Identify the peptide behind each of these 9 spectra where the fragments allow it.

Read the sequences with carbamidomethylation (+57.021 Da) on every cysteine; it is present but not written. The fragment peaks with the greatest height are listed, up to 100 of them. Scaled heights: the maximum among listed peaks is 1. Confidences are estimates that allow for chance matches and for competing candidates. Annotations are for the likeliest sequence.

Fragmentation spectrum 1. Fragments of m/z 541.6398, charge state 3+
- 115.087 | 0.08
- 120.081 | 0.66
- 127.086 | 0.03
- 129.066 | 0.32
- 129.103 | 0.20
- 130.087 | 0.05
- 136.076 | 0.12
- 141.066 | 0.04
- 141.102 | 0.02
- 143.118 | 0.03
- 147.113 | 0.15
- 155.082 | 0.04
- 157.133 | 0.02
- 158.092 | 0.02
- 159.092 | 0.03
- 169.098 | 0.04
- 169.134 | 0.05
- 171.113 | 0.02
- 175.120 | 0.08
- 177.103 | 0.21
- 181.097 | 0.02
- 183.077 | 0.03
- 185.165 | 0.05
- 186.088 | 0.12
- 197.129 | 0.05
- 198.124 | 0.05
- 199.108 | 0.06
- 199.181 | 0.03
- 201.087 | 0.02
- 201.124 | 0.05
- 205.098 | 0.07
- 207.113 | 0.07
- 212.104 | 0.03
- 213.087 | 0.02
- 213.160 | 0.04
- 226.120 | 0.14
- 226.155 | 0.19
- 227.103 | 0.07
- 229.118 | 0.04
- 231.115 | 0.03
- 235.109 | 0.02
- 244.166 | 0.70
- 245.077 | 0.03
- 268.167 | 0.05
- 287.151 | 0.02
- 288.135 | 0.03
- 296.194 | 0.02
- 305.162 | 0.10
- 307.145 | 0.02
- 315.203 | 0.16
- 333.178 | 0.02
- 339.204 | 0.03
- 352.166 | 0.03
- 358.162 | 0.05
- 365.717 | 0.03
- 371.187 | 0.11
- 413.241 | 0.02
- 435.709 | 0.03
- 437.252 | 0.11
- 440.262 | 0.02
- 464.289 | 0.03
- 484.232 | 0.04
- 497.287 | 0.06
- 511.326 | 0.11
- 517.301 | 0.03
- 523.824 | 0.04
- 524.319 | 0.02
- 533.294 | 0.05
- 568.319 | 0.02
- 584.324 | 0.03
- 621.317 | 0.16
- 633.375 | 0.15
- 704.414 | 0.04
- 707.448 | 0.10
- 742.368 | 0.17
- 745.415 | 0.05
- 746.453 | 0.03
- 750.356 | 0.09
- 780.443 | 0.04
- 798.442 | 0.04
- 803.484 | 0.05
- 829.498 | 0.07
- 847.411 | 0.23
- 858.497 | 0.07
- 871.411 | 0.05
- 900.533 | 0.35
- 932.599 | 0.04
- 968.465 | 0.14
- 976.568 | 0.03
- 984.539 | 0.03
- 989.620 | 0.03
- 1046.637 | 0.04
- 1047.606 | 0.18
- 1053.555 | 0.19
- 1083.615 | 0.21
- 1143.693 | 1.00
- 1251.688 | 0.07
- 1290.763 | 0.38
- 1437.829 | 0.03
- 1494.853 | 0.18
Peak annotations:
m/z 120.081: F immonium
m/z 127.086: int PG-28
m/z 129.066: b2
m/z 129.103: y1-18
m/z 130.087: y1-17
m/z 141.102: int AP-28
m/z 143.118: int VA-28
m/z 147.113: y1
m/z 155.082: int PG
m/z 158.092: a3
m/z 169.098: int AP
m/z 169.134: int PV-28
m/z 171.113: int VA
m/z 177.103: int GF-28
m/z 186.088: b3
m/z 197.129: int PV
m/z 205.098: int GF
m/z 212.104: int PGG
m/z 226.155: y2-18
m/z 244.166: y2
m/z 268.167: int PVA
m/z 315.203: y3
m/z 352.166: int GFF
m/z 437.252: int PGGPK
m/z 464.289: int PVPVA
m/z 511.326: y5
m/z 523.824: y11^2
m/z 707.448: y7
m/z 932.599: y9
m/z 989.620: y10
m/z 1046.637: y11
m/z 1143.693: y12
m/z 1290.763: y13
m/z 1437.829: y14
m/z 1494.853: y15
Sequence: GAGFFPGGPKPVPVAPK
Certainty: confident
Lower-ranked matches: nothing close
Calculated monoisotopic mass: 1621.8980 Da | Intensity explained: 55% | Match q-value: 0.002 | Protein: Linear gramicidin synthase subunit B (lgrB1, A0ABY3YSQ8) | Position in protein: 514-530 | Protein's organism: Streptomyces rimosus | Precursor neutral mass: 1621.898 Da

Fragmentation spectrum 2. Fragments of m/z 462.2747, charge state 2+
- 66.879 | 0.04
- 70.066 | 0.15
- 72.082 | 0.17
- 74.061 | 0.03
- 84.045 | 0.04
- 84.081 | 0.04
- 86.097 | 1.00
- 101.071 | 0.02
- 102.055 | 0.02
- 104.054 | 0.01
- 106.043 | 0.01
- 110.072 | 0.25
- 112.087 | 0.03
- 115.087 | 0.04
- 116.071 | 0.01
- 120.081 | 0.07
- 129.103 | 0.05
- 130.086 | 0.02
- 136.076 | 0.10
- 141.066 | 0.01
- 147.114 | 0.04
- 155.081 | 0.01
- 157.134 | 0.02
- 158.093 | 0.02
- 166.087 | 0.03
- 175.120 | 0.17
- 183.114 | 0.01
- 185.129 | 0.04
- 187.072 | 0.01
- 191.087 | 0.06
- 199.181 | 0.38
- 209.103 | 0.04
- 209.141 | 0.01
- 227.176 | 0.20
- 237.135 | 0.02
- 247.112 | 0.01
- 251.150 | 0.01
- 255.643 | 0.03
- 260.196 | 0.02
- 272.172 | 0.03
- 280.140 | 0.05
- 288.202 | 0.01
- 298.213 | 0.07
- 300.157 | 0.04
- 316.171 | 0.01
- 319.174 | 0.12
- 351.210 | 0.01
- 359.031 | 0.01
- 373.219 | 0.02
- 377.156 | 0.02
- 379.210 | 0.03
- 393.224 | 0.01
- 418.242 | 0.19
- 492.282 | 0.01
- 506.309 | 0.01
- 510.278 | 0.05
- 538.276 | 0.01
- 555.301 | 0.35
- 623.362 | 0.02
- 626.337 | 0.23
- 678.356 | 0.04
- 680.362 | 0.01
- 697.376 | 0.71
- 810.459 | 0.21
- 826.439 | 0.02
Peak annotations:
m/z 72.082: V immonium
m/z 86.097: L/I immonium
m/z 110.072: H immonium
m/z 112.087: R-17 immonium
m/z 157.134: int LA-28
m/z 158.093: y1-17
m/z 175.120: y1
m/z 185.129: int LA
m/z 199.181: a2
m/z 209.103: int AH
m/z 209.141: int HV-28
m/z 227.176: b2
m/z 237.135: int HV
m/z 280.140: int AAH
m/z 298.213: b3
m/z 319.174: y3
m/z 379.210: int AAHV
m/z 393.224: int LAAH
m/z 418.242: y4
m/z 506.309: b5
m/z 538.276: y5-17
m/z 555.301: y5
m/z 626.337: y6
m/z 697.376: y7
m/z 810.459: y8
Sequence: LLAAHVGSR
Certainty: confident
Lower-ranked matches: nothing close
Calculated monoisotopic mass: 922.5348 Da | Intensity explained: 78% | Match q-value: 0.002 | Protein: Dihydroorotase (pyrC, A0ABY3ZA97) | Position in protein: 218-226 | Protein's organism: Streptomyces rimosus | Precursor neutral mass: 922.535 Da

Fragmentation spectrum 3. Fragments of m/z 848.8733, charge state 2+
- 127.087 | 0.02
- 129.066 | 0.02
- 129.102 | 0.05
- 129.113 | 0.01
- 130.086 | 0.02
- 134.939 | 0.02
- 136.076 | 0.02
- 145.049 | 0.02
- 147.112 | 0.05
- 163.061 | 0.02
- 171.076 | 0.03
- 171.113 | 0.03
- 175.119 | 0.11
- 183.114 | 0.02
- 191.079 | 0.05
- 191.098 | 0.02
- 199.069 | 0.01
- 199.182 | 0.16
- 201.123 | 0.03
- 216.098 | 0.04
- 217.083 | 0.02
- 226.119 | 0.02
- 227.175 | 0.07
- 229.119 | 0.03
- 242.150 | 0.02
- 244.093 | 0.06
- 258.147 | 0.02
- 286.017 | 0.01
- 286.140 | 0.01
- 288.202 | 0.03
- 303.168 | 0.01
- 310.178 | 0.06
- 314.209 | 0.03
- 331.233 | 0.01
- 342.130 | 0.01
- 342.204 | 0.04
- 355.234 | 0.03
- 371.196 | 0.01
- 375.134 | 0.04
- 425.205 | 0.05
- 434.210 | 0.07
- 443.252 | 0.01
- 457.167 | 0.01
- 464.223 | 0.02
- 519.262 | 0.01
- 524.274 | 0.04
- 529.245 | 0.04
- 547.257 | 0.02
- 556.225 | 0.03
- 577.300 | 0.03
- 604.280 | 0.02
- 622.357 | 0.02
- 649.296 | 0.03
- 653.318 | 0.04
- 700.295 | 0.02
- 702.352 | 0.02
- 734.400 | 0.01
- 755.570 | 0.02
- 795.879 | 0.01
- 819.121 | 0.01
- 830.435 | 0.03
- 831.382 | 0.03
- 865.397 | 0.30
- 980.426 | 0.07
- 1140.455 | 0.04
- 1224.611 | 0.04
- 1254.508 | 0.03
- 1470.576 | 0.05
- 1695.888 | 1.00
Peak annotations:
m/z 129.102: y1-18
m/z 130.086: y1-17
m/z 136.076: Y immonium
m/z 147.112: y1
m/z 199.182: a2
m/z 227.175: b2
m/z 310.178: y2
m/z 314.209: a3
m/z 342.130: int PDE
m/z 342.204: b3
m/z 425.205: y3
m/z 443.252: b4
m/z 524.274: y4
m/z 556.225: int PDEVD
m/z 653.318: y5
m/z 700.295: b6-17
m/z 865.397: y7
m/z 980.426: y8
m/z 1140.455: y9
m/z 1254.508: y10
m/z 1470.576: y12
Sequence: ILDTNCDPDEVDYK
Certainty: confident
Lower-ranked matches: nothing close
Calculated monoisotopic mass: 1695.7298 Da | Intensity explained: 35% | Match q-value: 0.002 | Protein: Small ribosomal subunit protein uS2 (rpsB, A0ABY3Z2H7) | Position in protein: 187-200 | Protein's organism: Streptomyces rimosus | Precursor neutral mass: 1695.732 Da

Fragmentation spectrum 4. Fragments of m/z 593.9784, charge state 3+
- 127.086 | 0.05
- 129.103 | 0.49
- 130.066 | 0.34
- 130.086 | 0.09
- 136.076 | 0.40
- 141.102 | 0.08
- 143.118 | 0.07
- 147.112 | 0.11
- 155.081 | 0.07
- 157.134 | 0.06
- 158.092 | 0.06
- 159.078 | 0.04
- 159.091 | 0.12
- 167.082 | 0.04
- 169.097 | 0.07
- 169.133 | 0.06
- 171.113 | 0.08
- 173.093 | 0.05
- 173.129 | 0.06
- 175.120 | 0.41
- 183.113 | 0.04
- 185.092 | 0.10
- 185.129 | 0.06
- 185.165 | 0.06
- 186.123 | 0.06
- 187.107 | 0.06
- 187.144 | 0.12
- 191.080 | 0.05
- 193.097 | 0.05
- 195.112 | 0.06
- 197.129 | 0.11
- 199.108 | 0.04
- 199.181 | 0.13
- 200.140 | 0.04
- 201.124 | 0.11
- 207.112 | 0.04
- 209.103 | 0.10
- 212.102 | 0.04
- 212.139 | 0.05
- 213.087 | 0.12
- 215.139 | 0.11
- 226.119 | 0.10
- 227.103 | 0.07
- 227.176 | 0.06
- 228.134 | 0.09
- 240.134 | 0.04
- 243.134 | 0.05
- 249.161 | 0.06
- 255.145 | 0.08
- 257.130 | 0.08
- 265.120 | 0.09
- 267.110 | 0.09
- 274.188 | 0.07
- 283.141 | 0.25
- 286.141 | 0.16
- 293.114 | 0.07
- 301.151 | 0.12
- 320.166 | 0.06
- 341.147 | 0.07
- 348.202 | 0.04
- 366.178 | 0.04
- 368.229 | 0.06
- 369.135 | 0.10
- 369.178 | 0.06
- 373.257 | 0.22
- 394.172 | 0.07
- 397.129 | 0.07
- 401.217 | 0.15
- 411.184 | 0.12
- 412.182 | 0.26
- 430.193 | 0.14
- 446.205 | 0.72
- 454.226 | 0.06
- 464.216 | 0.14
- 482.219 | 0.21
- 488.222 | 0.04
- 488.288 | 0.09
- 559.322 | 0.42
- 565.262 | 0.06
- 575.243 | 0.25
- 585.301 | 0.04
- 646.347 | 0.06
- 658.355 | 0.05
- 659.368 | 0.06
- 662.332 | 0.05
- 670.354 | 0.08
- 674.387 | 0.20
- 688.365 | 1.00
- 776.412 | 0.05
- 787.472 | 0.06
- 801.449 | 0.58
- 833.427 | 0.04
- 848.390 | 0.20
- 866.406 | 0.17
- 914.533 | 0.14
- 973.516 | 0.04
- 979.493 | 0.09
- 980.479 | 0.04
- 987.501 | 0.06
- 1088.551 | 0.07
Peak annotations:
m/z 158.092: y1-17
m/z 159.091: W immonium
m/z 175.120: y1
m/z 274.188: y2
m/z 286.141: int ADV
m/z 369.135: int CHA
m/z 373.257: y3
m/z 401.217: int WTL
m/z 411.184: b3
m/z 454.226: a4
m/z 482.219: b4
m/z 488.288: y4
m/z 559.322: y5
m/z 670.354: y6-18
m/z 688.365: y6
m/z 801.449: y7
m/z 848.390: b7-18
m/z 866.406: b7
m/z 914.533: y8
m/z 979.493: b8
Sequence: ICHAPWTLIEADVVR
Certainty: confident
Lower-ranked matches: nothing close
Calculated monoisotopic mass: 1778.9138 Da | Intensity explained: 36% | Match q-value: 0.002 | Protein: Cysteine protease YraA (yraA1, A0ABY3YVX8) | Position in protein: 105-119 | Protein's organism: Streptomyces rimosus | Precursor neutral mass: 1778.913 Da

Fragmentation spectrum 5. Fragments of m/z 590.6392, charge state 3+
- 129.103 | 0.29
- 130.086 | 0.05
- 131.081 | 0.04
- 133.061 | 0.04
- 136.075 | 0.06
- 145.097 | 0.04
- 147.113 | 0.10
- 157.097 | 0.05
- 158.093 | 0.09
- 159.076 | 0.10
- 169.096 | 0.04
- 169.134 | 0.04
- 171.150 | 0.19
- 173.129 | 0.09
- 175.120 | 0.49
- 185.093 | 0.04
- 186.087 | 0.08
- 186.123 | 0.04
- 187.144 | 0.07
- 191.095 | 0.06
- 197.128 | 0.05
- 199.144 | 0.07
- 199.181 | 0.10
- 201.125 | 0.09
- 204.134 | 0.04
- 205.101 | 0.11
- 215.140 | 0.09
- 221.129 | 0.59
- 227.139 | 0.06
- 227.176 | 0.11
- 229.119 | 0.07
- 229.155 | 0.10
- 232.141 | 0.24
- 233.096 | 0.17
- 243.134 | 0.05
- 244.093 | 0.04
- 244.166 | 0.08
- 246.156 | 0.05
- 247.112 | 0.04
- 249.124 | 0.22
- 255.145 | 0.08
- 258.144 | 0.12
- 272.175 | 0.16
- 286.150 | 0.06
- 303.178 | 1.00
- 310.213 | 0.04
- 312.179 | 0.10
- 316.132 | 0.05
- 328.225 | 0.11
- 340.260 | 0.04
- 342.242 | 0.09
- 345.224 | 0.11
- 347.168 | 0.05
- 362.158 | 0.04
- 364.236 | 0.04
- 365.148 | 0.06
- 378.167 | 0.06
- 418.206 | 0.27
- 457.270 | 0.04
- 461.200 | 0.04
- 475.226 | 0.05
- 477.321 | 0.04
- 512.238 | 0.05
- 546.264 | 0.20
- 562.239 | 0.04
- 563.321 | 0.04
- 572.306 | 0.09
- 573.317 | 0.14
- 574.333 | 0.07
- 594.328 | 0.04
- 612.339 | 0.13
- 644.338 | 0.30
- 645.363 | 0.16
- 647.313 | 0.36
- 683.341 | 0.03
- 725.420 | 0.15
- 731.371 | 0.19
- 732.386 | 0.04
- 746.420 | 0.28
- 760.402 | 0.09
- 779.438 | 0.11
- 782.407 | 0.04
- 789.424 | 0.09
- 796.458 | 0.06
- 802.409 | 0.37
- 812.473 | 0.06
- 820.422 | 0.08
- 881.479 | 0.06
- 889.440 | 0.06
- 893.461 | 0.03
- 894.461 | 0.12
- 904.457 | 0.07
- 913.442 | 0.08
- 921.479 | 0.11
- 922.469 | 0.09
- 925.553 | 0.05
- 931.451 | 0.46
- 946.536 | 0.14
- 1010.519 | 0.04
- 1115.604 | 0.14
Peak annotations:
m/z 158.093: y1-17
m/z 171.150: a2
m/z 175.120: y1
m/z 199.144: b2
m/z 232.141: y2
m/z 347.168: y3
m/z 475.226: y4
m/z 546.264: y5
m/z 647.313: y6
m/z 760.402: y7
m/z 782.407: b8
m/z 881.479: b9
m/z 889.440: y8
m/z 1010.519: b10
Sequence: VVGKDPEGVEITAQN[+0.9840]GR
Certainty: confident
Lower-ranked matches: nothing close
Calculated monoisotopic mass: 1768.8955 Da | Intensity explained: 17% | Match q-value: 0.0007 | Protein: DNA topoisomerase 1 (topA, A0ABY3Z1Z7) | Position in protein: 765-781 | Protein's organism: Streptomyces rimosus | Precursor neutral mass: 1768.896 Da

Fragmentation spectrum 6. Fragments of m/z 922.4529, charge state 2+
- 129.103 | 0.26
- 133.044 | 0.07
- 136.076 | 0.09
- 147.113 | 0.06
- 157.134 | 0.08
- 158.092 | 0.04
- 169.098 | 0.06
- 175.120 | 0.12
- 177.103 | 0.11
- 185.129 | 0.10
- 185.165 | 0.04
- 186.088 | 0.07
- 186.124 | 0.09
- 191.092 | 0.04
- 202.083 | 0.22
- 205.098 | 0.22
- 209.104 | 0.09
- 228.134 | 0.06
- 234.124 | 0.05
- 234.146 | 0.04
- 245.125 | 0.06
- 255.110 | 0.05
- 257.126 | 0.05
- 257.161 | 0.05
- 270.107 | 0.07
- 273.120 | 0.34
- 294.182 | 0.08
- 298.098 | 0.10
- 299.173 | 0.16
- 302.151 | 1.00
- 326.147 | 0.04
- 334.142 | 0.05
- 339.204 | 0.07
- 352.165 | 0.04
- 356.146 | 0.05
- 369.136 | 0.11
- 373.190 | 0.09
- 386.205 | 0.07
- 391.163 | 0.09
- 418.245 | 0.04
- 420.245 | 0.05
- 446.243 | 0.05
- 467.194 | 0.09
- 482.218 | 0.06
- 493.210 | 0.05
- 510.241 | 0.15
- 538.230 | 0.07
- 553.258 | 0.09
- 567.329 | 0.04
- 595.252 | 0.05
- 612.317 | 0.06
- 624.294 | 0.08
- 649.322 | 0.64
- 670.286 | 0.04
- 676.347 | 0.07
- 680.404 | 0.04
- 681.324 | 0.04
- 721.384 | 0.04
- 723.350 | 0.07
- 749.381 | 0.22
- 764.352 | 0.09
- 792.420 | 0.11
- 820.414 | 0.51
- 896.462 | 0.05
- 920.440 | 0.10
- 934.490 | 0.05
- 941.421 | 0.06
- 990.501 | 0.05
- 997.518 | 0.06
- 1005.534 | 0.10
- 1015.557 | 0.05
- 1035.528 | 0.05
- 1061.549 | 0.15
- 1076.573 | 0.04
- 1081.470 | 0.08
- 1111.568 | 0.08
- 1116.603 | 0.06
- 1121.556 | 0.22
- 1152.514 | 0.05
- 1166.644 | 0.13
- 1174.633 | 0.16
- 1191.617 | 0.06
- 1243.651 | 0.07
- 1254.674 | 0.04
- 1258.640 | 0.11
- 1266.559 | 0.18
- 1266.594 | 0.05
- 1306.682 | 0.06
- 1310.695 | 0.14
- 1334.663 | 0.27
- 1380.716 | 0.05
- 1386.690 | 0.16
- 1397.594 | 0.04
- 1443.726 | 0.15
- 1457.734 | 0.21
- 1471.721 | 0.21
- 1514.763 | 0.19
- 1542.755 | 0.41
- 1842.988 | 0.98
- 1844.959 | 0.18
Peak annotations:
m/z 133.044: C(cam) immonium
m/z 177.103: a2
m/z 205.098: b2
m/z 257.161: int AGK
m/z 302.151: y2
m/z 334.142: int FDA
m/z 339.204: int PVAA
m/z 352.165: b3
m/z 369.136: int CHA
m/z 373.190: y3
m/z 391.163: int FDAG
m/z 467.194: b4
m/z 482.218: int AICH
m/z 510.241: y4
m/z 538.230: b5
m/z 595.252: b6
m/z 612.317: int PVAAIC
m/z 670.286: y5
m/z 723.350: b7
m/z 820.414: b8
m/z 990.501: b10
m/z 1061.549: b11
m/z 1121.556: y10
m/z 1174.633: b12
m/z 1306.682: y12
m/z 1334.663: b13
m/z 1443.726: a14
m/z 1471.721: b14
m/z 1514.763: a15
m/z 1542.755: b15
Sequence: GFFDAGKPVAAICHAPW
Certainty: confident
Lower-ranked matches: nothing close
Calculated monoisotopic mass: 1842.8876 Da | Intensity explained: 39% | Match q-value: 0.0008 | Protein: Cysteine protease YraA (yraA1, A0ABY3YVX8) | Position in protein: 94-110 | Protein's organism: Streptomyces rimosus | Precursor neutral mass: 1842.891 Da

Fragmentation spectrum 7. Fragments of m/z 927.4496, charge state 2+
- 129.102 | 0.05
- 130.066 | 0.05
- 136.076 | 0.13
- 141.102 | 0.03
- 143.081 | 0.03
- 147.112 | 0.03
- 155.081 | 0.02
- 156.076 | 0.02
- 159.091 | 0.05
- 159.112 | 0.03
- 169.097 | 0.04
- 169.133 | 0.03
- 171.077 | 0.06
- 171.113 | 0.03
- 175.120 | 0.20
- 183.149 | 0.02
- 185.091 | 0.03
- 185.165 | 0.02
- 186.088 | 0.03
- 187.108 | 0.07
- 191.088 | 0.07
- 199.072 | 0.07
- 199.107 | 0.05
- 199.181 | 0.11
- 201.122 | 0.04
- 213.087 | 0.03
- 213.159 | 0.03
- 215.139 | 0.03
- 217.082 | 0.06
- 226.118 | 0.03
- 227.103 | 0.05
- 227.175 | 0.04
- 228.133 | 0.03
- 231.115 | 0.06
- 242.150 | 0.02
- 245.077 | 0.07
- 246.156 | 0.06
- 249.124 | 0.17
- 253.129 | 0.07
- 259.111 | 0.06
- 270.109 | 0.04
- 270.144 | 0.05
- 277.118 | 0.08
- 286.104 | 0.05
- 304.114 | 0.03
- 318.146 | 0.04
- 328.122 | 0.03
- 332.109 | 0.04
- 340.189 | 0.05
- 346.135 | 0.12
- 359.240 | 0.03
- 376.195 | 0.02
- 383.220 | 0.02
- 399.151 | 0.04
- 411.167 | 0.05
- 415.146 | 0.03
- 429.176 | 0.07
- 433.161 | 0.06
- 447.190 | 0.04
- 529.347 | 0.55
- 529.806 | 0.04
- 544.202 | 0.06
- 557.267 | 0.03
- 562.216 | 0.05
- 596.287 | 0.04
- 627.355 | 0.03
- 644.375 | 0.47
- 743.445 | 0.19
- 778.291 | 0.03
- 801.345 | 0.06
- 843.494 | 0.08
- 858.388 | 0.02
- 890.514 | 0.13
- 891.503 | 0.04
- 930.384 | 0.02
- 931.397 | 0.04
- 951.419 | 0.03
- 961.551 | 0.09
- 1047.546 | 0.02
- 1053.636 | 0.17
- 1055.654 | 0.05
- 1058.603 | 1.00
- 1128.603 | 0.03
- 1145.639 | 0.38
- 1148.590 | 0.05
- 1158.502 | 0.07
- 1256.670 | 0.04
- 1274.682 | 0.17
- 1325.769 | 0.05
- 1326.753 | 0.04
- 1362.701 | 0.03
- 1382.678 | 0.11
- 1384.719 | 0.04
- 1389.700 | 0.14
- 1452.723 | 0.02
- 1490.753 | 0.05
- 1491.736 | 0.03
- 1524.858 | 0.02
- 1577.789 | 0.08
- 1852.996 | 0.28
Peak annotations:
m/z 141.102: int PA-28
m/z 169.097: int PA
m/z 171.113: int GL
m/z 175.120: y1
m/z 185.091: int SP
m/z 199.072: int TD-18
m/z 199.181: int LL-28
m/z 217.082: int TD
m/z 227.175: int LL
m/z 245.077: int DE
m/z 246.156: y2
m/z 249.124: a2
m/z 259.111: b2-18
m/z 277.118: b2
m/z 286.104: int STD-18
m/z 304.114: int STD
m/z 332.109: int DES
m/z 359.240: y3
m/z 433.161: int STDE
m/z 447.190: b4-18
m/z 529.347: y5
m/z 529.806: y10^2
m/z 562.216: b5-18
m/z 644.375: y6
m/z 743.445: y7
m/z 778.291: b7-18
m/z 890.514: y8
m/z 961.551: y9
m/z 1058.603: y10
m/z 1128.603: y11-17
m/z 1145.639: y11
m/z 1256.670: y12-18
m/z 1274.682: y12
m/z 1389.700: y13
m/z 1490.753: y14
m/z 1577.789: y15
Sequence: EFSTDESPAFVN[+0.9840]GLLAR
Certainty: confident
Lower-ranked matches: nothing close
Calculated monoisotopic mass: 1852.8843 Da | Intensity explained: 60% | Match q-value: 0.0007 | Protein: Transcription antitermination protein NusB (nusB, A0ABY3ZAQ4) | Position in protein: 115-131 | Protein's organism: Streptomyces rimosus | Precursor neutral mass: 1852.885 Da

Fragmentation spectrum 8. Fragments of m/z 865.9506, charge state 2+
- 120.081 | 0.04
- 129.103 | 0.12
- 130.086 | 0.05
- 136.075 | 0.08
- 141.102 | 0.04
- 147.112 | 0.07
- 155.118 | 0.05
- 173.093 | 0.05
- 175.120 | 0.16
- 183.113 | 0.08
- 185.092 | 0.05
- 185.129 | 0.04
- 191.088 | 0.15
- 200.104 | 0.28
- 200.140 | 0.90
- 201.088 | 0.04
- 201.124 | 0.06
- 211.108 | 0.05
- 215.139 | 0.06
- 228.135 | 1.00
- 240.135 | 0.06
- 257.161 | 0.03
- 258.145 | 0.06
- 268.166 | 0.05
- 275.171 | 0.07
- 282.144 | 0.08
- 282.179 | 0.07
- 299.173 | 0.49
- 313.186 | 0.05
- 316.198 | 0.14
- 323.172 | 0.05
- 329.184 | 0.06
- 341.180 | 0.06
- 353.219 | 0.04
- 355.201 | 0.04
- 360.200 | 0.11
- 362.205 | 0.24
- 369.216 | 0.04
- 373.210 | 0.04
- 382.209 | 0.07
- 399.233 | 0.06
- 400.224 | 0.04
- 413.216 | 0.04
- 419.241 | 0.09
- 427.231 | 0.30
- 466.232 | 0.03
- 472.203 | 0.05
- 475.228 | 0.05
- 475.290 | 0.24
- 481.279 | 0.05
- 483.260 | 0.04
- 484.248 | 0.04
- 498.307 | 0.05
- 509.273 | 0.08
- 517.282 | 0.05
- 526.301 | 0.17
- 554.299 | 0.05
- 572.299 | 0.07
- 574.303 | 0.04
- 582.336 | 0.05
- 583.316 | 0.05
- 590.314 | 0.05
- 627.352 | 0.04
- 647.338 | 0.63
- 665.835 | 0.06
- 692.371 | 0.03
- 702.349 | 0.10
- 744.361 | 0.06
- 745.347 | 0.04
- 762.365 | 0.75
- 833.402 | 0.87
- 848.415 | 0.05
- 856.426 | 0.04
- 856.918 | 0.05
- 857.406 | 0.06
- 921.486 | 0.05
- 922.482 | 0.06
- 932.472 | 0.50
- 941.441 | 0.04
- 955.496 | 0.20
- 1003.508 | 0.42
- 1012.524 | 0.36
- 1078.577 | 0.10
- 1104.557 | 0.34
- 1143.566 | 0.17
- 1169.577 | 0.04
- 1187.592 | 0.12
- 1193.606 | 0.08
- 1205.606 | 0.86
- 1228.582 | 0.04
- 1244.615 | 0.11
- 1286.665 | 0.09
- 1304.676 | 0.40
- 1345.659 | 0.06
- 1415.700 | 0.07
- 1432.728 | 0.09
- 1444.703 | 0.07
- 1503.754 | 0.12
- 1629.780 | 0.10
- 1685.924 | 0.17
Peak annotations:
m/z 129.103: y1-18
m/z 130.086: y1-17
m/z 147.112: y1
m/z 173.093: int TA
m/z 183.113: int VT-18
m/z 185.129: int IA
m/z 200.104: int AQ
m/z 200.140: a2
m/z 201.124: int VT
m/z 211.108: b2-17
m/z 228.135: b2
m/z 257.161: y2-18
m/z 258.145: y2-17
m/z 275.171: y2
m/z 282.144: b3-17
m/z 299.173: b3
m/z 313.186: int IAQ
m/z 329.184: int QVT
m/z 362.205: y3
m/z 373.210: int VTTA
m/z 399.233: a4
m/z 427.231: b4
m/z 475.290: y4
m/z 498.307: a5
m/z 509.273: b5-17
m/z 526.301: b5
m/z 590.314: y5
m/z 627.352: b6
m/z 647.338: y6
m/z 744.361: y7-18
m/z 762.365: y7
m/z 833.402: y8
m/z 932.472: y9
m/z 1003.508: y10
m/z 1104.557: y11
m/z 1187.592: y12-18
m/z 1205.606: y12
m/z 1286.665: y13-18
m/z 1304.676: y13
m/z 1415.700: y14-17
m/z 1432.728: y14
Sequence: NIAQVTTAVAN[+0.9840]GDLSQK
Certainty: confident
Lower-ranked matches: nothing close
Calculated monoisotopic mass: 1729.8846 Da | Intensity explained: 70% | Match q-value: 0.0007 | Precursor neutral mass: 1729.887 Da

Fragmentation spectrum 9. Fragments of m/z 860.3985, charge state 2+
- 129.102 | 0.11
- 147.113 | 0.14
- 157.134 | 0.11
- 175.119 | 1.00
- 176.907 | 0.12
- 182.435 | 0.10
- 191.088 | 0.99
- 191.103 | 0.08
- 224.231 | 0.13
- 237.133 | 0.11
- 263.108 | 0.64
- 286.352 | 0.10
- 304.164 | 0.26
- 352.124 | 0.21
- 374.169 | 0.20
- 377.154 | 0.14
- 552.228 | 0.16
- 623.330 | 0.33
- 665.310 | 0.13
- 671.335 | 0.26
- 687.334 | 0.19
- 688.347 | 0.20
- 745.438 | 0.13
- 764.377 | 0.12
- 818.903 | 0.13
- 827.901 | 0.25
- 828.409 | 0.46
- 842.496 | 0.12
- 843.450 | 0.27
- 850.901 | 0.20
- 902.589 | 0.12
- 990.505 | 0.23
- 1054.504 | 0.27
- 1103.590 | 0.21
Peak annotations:
m/z 175.119: y1
m/z 552.228: b5
m/z 665.310: b6
m/z 671.335: y6
m/z 688.347: y12^2
m/z 764.377: b7
m/z 850.901: parent-18^2
m/z 990.505: y9-64
m/z 1054.504: y9
m/z 1103.590: y10-64
Sequence: MPDHAIVM[+15.9949]HPGPMNR at M+1
Certainty: possible
Lower-ranked matches: MPDHAIVMHPGPM[+15.9949]NR at M+1 - unlikely
Localization is not certain.
Precursor neutral mass: 1718.782 Da (M+1 peak)

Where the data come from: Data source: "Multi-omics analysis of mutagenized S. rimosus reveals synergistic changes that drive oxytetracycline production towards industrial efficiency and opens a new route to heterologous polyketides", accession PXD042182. Sample: Streptomyces rimosus subsp. rimosus. Multi-omics comparison of wild-type Streptomyces rimosus with a classical-mutagenesis oxytetracycline hyperproducer, and a derivative in which the oxytetracycline cluster was deleted, grown in mannitol minimal medium. Label-free proteomes were taken during the oxytetracycline production phase (24 h) in biological triplicates. The runs here are MaxQuant peak-list partitions that each contain spectra from all samples. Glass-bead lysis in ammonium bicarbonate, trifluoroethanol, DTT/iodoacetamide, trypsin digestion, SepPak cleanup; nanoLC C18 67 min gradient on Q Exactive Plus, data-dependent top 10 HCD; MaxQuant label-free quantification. Protein digestion was performed with trypsin. Fragments with a clear isotope pattern were recalculated as singly charged ions.